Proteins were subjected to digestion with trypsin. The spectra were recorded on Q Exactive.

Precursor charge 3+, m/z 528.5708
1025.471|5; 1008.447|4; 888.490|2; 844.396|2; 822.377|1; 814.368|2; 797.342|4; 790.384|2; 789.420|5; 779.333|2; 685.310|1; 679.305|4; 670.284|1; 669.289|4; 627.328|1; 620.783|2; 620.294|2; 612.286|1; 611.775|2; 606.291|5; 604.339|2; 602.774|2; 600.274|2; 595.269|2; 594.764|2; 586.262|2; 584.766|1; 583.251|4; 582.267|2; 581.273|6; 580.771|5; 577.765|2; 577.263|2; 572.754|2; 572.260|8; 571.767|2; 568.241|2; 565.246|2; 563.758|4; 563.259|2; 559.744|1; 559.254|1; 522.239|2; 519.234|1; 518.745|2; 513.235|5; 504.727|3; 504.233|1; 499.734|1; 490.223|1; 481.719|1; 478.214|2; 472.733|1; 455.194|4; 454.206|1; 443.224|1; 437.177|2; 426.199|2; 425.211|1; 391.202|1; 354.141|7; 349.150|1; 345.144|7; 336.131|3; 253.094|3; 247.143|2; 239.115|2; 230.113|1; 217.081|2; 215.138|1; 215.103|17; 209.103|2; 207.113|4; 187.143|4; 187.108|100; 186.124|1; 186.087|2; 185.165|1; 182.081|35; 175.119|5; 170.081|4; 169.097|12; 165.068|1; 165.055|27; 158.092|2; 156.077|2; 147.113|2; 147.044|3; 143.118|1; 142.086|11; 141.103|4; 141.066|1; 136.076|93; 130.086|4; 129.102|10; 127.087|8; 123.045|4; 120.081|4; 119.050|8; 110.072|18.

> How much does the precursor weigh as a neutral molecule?
1582.691 Da; that is (m/z − 1.00728) times 3.

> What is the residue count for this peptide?
Peptide length = 13 residues.

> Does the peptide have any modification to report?
No modifications to list.

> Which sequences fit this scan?
DVTDHTQKENAYY (confidence 99%)

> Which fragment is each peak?
110.07,immonium H
136.08,immonium Y
158.09,int. NA-CO
182.08,y1
186.09,int. NA
187.11,a2
215.10,b2
217.08,int. TD
230.11,int. TQ
239.12,int. HT
253.09,int. DH
336.13,int. TDH-H2O
345.14,y2
349.15,int. NAY
354.14,int. TDH
443.22,int. KENA
499.73,y8-H2O^2
518.75,b9-H2O^2
519.23,b9-NH3^2
568.24,b5
577.26,y9^2
577.77,y9^2 13C
584.77,b10^2
611.78,b11-NH3^2
620.29,b11^2
669.29,b6
685.31,y11^2
779.33,b7-H2O
797.34,b7

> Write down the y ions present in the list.
y1, y2, y9 and y11.

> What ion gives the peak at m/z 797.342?
The signal at m/z 797.342 is annotated b7: the first 7 residues (DVTDHTQ), charge 1+.

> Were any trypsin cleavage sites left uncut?
1 skipped, after K8.